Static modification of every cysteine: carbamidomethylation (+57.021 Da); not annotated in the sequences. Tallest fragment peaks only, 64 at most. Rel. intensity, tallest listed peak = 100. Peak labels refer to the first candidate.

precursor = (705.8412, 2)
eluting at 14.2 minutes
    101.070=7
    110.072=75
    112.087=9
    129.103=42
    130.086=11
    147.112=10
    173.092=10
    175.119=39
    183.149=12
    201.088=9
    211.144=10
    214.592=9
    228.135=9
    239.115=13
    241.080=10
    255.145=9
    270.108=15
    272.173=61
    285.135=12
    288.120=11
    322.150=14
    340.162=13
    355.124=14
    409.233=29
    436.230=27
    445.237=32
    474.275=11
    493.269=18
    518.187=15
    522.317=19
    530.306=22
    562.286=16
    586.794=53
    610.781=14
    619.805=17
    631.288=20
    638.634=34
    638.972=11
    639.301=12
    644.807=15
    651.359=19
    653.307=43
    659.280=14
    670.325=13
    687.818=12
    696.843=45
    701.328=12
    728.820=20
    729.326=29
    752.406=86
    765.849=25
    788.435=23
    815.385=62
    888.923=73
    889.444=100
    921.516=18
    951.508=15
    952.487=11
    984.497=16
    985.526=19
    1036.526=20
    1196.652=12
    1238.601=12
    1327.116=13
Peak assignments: 110.072 immonium H, 112.087 immonium R-NH3, 173.092 b2, 175.119 y1, 255.145 y2-NH3, 270.108 b3-H2O, 272.173 y2, 288.120 b3, 409.233 y3, 436.230 y7-H2O++, 445.237 y7++, 522.317 y4, 562.286 y9++, 619.805 y10++, 631.288 a6, 651.359 y5, 659.280 b6, 670.325 y11++, 696.843 prec-H2O++, 752.406 y6, 1036.526 y8, 1238.601 y10
Top hit: ATDSFHTELHPR
Estimated probability: 99%
Not ruled out: none found
Mods: none
Precursor mass error: -0.7 ppm
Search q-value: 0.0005
Residues whose order the peaks leave open: none

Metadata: Derived from Homo sapiens. The sample: material: sperm; extract: acid-extracted protamines, gel bands of protamine 1 and 2. For digestion, trypsin was used. Mass spectrometer: Orbitrap Fusion Lumos.